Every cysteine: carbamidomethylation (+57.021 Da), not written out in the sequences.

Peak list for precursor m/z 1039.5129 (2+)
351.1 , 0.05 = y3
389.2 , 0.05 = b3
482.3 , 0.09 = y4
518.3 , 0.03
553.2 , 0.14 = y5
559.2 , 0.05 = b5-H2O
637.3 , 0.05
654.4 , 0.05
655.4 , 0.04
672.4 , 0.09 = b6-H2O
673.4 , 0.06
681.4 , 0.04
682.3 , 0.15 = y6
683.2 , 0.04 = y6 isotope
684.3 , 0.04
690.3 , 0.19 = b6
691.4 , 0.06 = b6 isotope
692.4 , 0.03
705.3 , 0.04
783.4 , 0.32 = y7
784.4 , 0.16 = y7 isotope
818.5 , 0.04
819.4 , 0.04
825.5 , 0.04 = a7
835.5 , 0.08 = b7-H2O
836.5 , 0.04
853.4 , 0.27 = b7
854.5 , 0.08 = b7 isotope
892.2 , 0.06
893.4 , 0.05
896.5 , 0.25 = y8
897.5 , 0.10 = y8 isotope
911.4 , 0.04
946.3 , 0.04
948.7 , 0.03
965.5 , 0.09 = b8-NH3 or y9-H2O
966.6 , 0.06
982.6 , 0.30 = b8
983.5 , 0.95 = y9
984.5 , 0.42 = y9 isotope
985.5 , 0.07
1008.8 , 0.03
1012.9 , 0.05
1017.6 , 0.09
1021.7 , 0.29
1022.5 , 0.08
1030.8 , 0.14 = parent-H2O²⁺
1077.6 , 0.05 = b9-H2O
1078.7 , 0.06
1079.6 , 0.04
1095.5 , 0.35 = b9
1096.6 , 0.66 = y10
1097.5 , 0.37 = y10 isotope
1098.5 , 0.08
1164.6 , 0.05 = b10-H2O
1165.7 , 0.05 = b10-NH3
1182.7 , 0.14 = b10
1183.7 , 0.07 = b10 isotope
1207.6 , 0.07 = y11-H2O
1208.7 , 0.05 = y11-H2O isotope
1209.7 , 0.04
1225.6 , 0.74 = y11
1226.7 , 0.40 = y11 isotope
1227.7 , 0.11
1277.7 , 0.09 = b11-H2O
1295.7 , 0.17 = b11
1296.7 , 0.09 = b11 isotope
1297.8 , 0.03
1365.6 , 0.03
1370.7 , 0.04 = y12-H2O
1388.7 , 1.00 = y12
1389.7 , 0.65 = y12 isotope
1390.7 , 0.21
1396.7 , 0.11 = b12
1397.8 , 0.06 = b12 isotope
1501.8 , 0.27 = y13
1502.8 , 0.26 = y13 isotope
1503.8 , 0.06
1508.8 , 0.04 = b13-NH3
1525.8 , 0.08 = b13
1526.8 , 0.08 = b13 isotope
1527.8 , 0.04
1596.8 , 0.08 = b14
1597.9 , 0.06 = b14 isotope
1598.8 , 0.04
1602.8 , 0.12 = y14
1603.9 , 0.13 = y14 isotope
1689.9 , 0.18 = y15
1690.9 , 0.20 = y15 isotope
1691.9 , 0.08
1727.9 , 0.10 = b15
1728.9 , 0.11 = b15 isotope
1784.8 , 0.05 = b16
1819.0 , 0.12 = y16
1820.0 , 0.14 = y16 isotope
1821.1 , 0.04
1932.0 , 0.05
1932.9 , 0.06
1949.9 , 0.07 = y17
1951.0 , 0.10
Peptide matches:
#1 KMESTLYELSLTEAMGFK, 99%
Mods: none; Chemical formula: C92H148N20O30S2; Error: +0.0 ppm; Cleavages seen: 16 of 17; Protein: Uncharacterized protein (CHLRE_12g527850v5, A8J5C3); Residues: 252-269; Taxon: Chlamydomonas reinhardtii; Neutral mass: 2077.011 Da; Order not shown by the fragments: F17-K18

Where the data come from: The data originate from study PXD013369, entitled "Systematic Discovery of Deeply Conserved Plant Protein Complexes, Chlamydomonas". The sample analysed here came from Chlamydomonas reinhardtii. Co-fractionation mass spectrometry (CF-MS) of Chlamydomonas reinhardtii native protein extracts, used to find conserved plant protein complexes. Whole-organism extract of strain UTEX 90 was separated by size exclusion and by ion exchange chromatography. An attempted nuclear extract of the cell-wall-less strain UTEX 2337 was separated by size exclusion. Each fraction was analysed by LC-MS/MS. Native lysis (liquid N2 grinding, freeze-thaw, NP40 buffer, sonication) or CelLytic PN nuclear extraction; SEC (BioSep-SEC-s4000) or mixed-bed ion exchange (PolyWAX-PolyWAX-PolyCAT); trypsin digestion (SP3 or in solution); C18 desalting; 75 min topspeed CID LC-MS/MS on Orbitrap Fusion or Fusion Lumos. The sample: run type: fraction series; material: whole cells; fraction: 50. Proteolytic enzyme: trypsin. The experiment used CID for fragmentation. Fragment masses are of low resolution, good to about 0.5 m/z.